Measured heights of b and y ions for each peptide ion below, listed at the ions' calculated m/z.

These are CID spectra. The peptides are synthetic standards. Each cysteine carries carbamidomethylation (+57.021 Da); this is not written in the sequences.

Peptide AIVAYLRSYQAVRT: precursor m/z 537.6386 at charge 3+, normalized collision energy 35
185.128 / 60 b2
276.167 / 10 y2
284.197 / 50 b3
355.234 / 40 b4
369.201 / 10 y6^2
375.235 / 20 y3
394.245 / 30 b7^2
412.717 / 20 y7^2
437.761 / 20 b8^2
446.272 / 60 y4
490.767 / 90 y8^2
518.297 / 50 b5
519.293 / 160 b9^2
547.309 / 70 y9^2
574.331 / 80 y5
583.322 / 80 b10^2
618.840 / 60 b11^2
628.841 / 160 y10^2
631.381 / 30 b6
664.359 / 390 y11^2
668.375 / 50 b12^2
713.894 / 999 y12^2
737.394 / 20 y6
746.425 / 130 b13^2
824.426 / 30 y7
874.515 / 20 b8

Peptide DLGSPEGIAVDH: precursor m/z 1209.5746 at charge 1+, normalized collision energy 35
370.172 / 10 y3
441.209 / 260 y4
470.225 / 20 b5
554.293 / 30 y5
599.267 / 40 b6
611.315 / 420 y6
656.289 / 70 b7
740.357 / 50 y7
769.373 / 250 b8
837.410 / 999 y8
840.410 / 180 b9
924.442 / 220 y9
939.478 / 480 b10
981.464 / 559 y10
1054.505 / 350 b11
1094.548 / 949 y11

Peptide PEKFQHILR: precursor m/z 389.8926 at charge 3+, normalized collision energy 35
175.119 / 200 y1
201.147 / 20 y3^2
227.103 / 250 b2
251.637 / 30 b4^2
269.677 / 290 y4^2
288.203 / 460 y2
333.706 / 40 y5^2
355.198 / 60 b3
384.195 / 260 b6^2
401.287 / 519 y3
407.240 / 230 y6^2
440.737 / 300 b7^2
471.288 / 999 y7^2
497.279 / 80 b8^2
502.266 / 40 b4
535.809 / 609 y8^2
538.346 / 380 y4
630.325 / 30 b5
666.405 / 110 y5
767.383 / 40 b6
813.473 / 180 y6

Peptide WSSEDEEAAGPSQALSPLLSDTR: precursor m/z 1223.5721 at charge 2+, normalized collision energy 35
391.194 / 30 y3
478.226 / 100 y4
591.310 / 90 y5
600.833 / 20 y11^2
605.220 / 40 b5
644.349 / 30 y12^2
692.875 / 20 y13^2
704.394 / 30 y6
721.386 / 20 y14^2
734.263 / 30 b6
756.904 / 10 y15^2
792.423 / 20 y16^2
801.446 / 879 y7
856.944 / 10 y17^2
863.305 / 90 b7
888.479 / 779 y8
921.466 / 20 y18^2
934.342 / 120 b8
978.979 / 40 y19^2
1001.563 / 290 y9
1005.380 / 180 b9
1043.500 / 50 y20^2
1062.401 / 110 b10
1072.600 / 270 y10
1087.016 / 40 y21^2
1130.532 / 30 y22^2
1159.454 / 170 b11
1200.658 / 80 y11
1246.486 / 20 b12
1287.690 / 50 y12
1374.544 / 100 b13
1384.743 / 430 y13
1441.765 / 999 y14
1445.582 / 90 b14
1512.802 / 430 y15
1558.666 / 240 b15
1583.839 / 260 y16
1645.698 / 270 b16
1712.881 / 80 y17
1841.924 / 60 y18
1855.834 / 50 b18
1956.951 / 30 y19
1968.919 / 100 b19

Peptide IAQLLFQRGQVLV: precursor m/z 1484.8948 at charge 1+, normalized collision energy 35
426.271 / 20 b4
539.355 / 80 b5
671.420 / 100 y6
686.424 / 140 b6
799.478 / 100 y7
814.482 / 130 b7
946.547 / 120 y8
970.583 / 869 b8
1027.605 / 260 b9
1059.631 / 120 y9
1155.663 / 230 b10
1172.715 / 170 y10
1254.732 / 400 b11
1300.774 / 120 y11
1367.816 / 999 b12
1371.811 / 40 y12

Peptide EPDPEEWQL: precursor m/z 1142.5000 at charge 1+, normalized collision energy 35
342.130 / 114 b3
439.182 / 29 b4
446.240 / 143 y3
568.225 / 86 b5
575.282 / 57 y4
697.268 / 171 b6
801.378 / 999 y6
883.347 / 571 b7
916.405 / 114 y7
1011.405 / 970 b8
1013.457 / 57 y8

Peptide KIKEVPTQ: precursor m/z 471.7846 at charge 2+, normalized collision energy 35
147.076 / 163 y1
242.186 / 41 b2
248.124 / 51 y2
250.166 / 10 b4^2
345.177 / 316 y3
351.195 / 10 y6^2
370.281 / 51 b3
398.750 / 999 b7^2
407.737 / 652 y7^2
444.245 / 82 y4
499.324 / 51 b4
573.288 / 20 y5
598.392 / 163 b5
695.445 / 31 b6
701.383 / 61 y6
796.493 / 754 b7
814.467 / 122 y7

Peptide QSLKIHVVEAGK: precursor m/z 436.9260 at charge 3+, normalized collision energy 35
275.171 / 749 y3
301.679 / 250 y6^2
370.208 / 375 y7^2
404.214 / 375 y4
426.751 / 250 y8^2
490.798 / 250 y9^2
503.282 / 999 y5
517.803 / 125 b9^2
547.340 / 250 y10^2
581.833 / 624 b11^2
590.856 / 125 y11^2
602.351 / 749 y6

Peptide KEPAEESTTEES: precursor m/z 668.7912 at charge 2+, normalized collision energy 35
235.092 / 30 y2
258.145 / 30 b2
364.135 / 20 y3
426.235 / 50 b4
465.183 / 30 y4
551.749 / 90 b10^2
555.277 / 120 b5
566.230 / 30 y5
616.270 / 999 b11^2
653.262 / 80 y6
684.320 / 140 b6
771.352 / 50 b7
782.305 / 70 y7
872.400 / 80 b8
911.348 / 40 y8
973.447 / 90 b9
1079.438 / 190 y10
1102.490 / 240 b10